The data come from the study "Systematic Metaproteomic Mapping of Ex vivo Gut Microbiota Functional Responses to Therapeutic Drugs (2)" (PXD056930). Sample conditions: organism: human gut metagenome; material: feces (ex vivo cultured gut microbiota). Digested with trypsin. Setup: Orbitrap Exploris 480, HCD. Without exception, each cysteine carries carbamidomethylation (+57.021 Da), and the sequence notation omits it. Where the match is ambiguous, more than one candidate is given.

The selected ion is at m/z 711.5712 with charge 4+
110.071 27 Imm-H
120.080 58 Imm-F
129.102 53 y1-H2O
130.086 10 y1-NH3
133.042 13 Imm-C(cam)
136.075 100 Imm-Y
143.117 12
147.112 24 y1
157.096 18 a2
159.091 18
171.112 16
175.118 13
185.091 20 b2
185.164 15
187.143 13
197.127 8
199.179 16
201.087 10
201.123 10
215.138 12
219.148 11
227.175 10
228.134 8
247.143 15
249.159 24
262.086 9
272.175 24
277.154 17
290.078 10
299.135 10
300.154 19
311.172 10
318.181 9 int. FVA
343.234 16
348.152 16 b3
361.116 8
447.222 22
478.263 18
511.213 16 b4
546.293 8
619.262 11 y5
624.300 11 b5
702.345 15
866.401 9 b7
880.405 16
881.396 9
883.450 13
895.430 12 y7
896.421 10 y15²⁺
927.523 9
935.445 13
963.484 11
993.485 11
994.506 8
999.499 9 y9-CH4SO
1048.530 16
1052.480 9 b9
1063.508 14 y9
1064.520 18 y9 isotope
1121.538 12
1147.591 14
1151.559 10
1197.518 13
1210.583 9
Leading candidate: SPYYINQADFVACHNPAYIHM(ox)GMK
Estimated probability: 60%
Lower-ranked matches: SPYYINQADFVACHNPAYIHMGM(ox)K (30%)
Measured neutral mass: 2842.256 Da